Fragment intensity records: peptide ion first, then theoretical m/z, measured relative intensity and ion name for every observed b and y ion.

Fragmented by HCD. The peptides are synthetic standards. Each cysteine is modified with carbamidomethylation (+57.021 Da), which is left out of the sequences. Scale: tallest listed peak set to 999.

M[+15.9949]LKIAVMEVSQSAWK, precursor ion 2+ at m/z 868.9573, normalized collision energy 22
147.113 580 y1
261.127 580 b2
389.222 516 b3
502.306 827 b4
672.411 513 b6
706.352 451 y6
738.898 517 y13 2+
932.494 445 b8
934.463 499 y8
1031.563 421 b9
1065.503 601 y9
1164.572 702 y10
1235.609 999 y11
1348.693 970 y12
1590.802 433 b14

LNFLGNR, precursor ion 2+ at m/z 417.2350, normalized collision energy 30
175.119 134 y1
228.134 522 b2
289.162 49 y2
303.672 27 y5 2+
346.183 821 y3
375.203 164 b3
459.267 486 y4
606.336 999 y5
720.379 417 y6

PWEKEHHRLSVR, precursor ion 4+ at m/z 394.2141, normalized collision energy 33
175.119 242 y1
256.493 36 y6 3+
274.187 27 y2
284.139 93 b2
302.179 170 y7 3+
315.706 155 y5 2+
335.663 39 b5 2+
361.219 107 y3
384.235 809 y6 2+
387.892 66 y9 3+
430.906 70 y10 3+
452.765 774 y7 2+
474.303 150 y4
492.932 316 y11 3+
517.286 632 y8 2+
581.334 999 y9 2+
645.855 790 y10 2+

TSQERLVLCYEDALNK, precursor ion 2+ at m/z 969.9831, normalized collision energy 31
147.113 175 y1
189.087 23 b2
261.156 780 y2
374.240 259 y3
445.277 337 y4
464.267 22 b8 2+
544.282 119 b9 2+
560.304 142 y5
602.289 107 b5
625.814 91 b10 2+
689.346 76 y6
690.335 67 b11 2+
715.373 118 b6
747.393 56 y12 2+
747.848 206 b12 2+
783.367 58 b13 2+
814.442 532 b7
852.410 69 y7
875.943 30 y14 2+
896.930 31 b15 2+
919.459 38 y15 2+
927.526 609 b8
1012.440 110 y8
1087.556 399 b9
1125.525 117 y9
1224.593 38 y10
1250.620 176 b10
1337.677 26 y11
1379.662 270 b11
1494.689 999 b12
1565.726 480 b13
1678.811 377 b14
1792.853 114 b15

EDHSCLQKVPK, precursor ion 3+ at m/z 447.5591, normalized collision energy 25
147.113 426 y1
172.121 6 y3 2+
235.088 7 b4 2+
236.168 55 y4 2+
244.166 999 y2
245.077 98 b2
300.197 34 y5 2+
315.103 62 b5 2+
343.234 244 y3
356.739 52 y6 2+
371.645 43 b6 2+
382.136 108 b3
435.674 28 b7 2+
436.755 129 y7 2+
469.168 30 b4
471.329 413 y4
480.271 612 y8 2+
499.722 89 b8 2+
548.800 593 y9 2+
549.256 442 b9 2+
597.782 240 b10 2+
599.388 232 y5
606.314 152 y10 2+
629.198 215 b5
712.472 43 y6
742.282 144 b6
870.341 137 b7
872.502 7 y7
959.534 11 y8
998.436 35 b8
1097.504 14 b9

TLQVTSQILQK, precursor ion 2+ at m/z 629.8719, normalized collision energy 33
147.113 464 y1
215.139 552 b2
275.171 285 y2
343.198 568 b3
388.255 580 y3
442.266 130 b4
501.340 304 y4
543.314 199 b5
629.398 545 y5
716.430 452 y6
817.478 999 y7
916.546 635 y8
1044.605 338 y9

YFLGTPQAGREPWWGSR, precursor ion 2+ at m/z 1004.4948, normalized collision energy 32
175.119 438 y1
311.139 582 b2
319.172 133 y3
424.223 57 b3
505.252 122 y4
537.267 77 y8 2+
582.292 50 b5
601.297 59 y10 2+
713.852 362 y12 2+
764.376 73 y13 2+
788.384 999 y6
792.887 116 y14 2+
845.412 51 b14 2+
849.429 128 y15 2+
917.426 187 y7
917.439 187 b16 2+
1091.563 113 b10
1220.606 411 b11
1426.698 97 y12
1503.738 149 b13

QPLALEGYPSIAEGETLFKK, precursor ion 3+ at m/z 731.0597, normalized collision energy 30
147.113 115 y1
226.119 19 b2
275.208 88 y2
339.203 33 b3
411.740 46 y7 2+
422.276 98 y3
476.261 67 y8 2+
511.779 95 y9 2+
523.324 17 b5
535.360 35 y4
568.322 69 y10 2+
611.838 56 y11 2+
636.408 82 y5
652.366 31 b6
660.364 999 y12 2+
709.388 66 b7
741.896 97 y13 2+
765.451 52 y6
770.406 244 y14 2+
822.472 358 y7
834.928 348 y15 2+
872.451 163 b8
891.470 273 y16 2+
926.988 93 y17 2+
951.515 336 y8
983.530 40 y18 2+
1022.552 657 y9
1056.536 40 b10
1135.636 110 y10
1222.668 172 y11
1319.721 365 y12
1539.805 14 y14

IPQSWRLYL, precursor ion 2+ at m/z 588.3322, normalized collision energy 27
132.102 15 y1
211.144 41 b2
295.165 21 y2
339.203 16 b3
384.711 21 b6 2+
426.235 9 b4
441.253 14 b7 2+
483.264 18 y7 2+
522.785 82 b8 2+
531.790 999 y8 2+
564.350 15 y4
750.430 44 y5
768.415 22 b6
837.462 199 y6
881.499 17 b7
965.520 217 y7
1062.573 140 y8